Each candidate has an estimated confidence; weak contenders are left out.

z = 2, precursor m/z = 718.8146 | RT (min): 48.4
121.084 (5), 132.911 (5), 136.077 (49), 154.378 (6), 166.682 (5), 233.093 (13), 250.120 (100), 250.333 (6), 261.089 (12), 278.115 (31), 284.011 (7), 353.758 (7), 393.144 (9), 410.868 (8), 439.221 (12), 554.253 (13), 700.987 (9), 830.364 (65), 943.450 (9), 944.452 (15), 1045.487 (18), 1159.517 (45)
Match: NYDTIFEDYEK
Conf.: 99%
PTMs: none | Monoisotopic mass: 1435.6143 Da | Bond coverage: 6 of 10 | Taxon: Homo sapiens | Precursor neutral mass: 1435.615 Da | Order not fixed by the main ion series: N1-Y2, F6-E7, Y9-K11
Peak annotations:
- 136.077: Imm-Y
- 250.120: a2
- 261.089: b2-NH3
- 278.115: b2
- 393.144: b3
- 439.221: y3
- 554.253: y4
- 830.364: y6
- 943.450: y7
- 1159.517: y9

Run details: The biological source of the sample is Homo sapiens. The technique used to fragment the peptides was HCD.